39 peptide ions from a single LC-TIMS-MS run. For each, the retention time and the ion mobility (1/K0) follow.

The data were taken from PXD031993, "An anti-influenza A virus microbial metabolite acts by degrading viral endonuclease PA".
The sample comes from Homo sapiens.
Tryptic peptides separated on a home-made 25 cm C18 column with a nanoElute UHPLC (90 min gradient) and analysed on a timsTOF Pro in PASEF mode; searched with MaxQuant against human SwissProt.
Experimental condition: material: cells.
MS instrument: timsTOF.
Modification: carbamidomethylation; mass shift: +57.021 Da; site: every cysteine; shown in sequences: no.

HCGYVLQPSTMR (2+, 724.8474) RT 26.5 min; 1/K0 = 1.014
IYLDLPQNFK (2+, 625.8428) RT 63.0 min; 1/K0 = 0.964
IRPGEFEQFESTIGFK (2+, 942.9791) RT 63.5 min; 1/K0 = 1.144
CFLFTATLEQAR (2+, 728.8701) RT 68.0 min; 1/K0 = 0.999
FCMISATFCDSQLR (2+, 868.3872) RT 63.7 min; 1/K0 = 1.094
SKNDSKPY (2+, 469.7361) RT 6.9 min; 1/K0 = 0.805
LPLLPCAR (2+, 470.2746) RT 47.4 min; 1/K0 = 0.827
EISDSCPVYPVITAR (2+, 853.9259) RT 50.6 min; 1/K0 = 1.083
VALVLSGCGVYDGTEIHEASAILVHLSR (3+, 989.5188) RT 79.9 min; 1/K0 = 1.162
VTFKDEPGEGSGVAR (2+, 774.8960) RT 18.8 min; 1/K0 = 1.017
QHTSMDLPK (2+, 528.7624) RT 13.9 min; 1/K0 = 0.892
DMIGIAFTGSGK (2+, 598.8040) RT 57.0 min; 1/K0 = 0.922
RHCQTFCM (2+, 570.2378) RT 15.9 min; 1/K0 = 0.875
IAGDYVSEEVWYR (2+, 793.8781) RT 55.5 min; 1/K0 = 1.042
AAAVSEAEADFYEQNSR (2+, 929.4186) RT 40.0 min; 1/K0 = 1.102
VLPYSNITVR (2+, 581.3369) RT 43.9 min; 1/K0 = 0.897
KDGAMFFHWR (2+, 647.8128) RT 43.2 min; 1/K0 = 0.945
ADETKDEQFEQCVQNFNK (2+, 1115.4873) RT 37.5 min; 1/K0 = 1.197
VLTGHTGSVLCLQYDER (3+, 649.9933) RT 43.5 min; 1/K0 = 0.860
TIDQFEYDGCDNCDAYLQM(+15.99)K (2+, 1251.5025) RT 48.7 min; 1/K0 = 1.284
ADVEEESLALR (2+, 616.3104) RT 36.0 min; 1/K0 = 0.930
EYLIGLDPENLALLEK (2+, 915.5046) RT 83.8 min; 1/K0 = 1.152
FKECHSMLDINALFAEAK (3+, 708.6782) RT 67.4 min; 1/K0 = 0.870
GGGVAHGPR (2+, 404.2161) RT 6.4 min; 1/K0 = 0.786
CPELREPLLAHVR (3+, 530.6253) RT 34.5 min; 1/K0 = 0.839
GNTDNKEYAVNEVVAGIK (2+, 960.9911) RT 42.8 min; 1/K0 = 1.139
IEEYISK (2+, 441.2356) RT 17.6 min; 1/K0 = 0.845
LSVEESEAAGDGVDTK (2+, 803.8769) RT 24.7 min; 1/K0 = 1.033
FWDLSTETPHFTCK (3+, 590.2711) RT 57.7 min; 1/K0 = 0.911
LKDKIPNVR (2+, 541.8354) RT 11.9 min; 1/K0 = 0.888
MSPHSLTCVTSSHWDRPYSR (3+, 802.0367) RT 31.9 min; 1/K0 = 1.009
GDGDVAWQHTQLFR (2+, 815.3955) RT 46.4 min; 1/K0 = 1.083
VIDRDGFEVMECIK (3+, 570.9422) RT 50.1 min; 1/K0 = 0.833
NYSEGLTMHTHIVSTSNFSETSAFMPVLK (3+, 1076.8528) RT 67.9 min; 1/K0 = 1.120
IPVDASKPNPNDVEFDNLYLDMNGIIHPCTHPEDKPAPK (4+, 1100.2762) RT 63.7 min; 1/K0 = 1.179
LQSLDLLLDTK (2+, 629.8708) RT 68.4 min; 1/K0 = 0.955
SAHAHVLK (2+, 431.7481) RT 6.0 min; 1/K0 = 0.803
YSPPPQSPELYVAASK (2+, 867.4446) RT 43.2 min; 1/K0 = 1.087
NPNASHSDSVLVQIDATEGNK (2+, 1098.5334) RT 36.2 min; 1/K0 = 1.249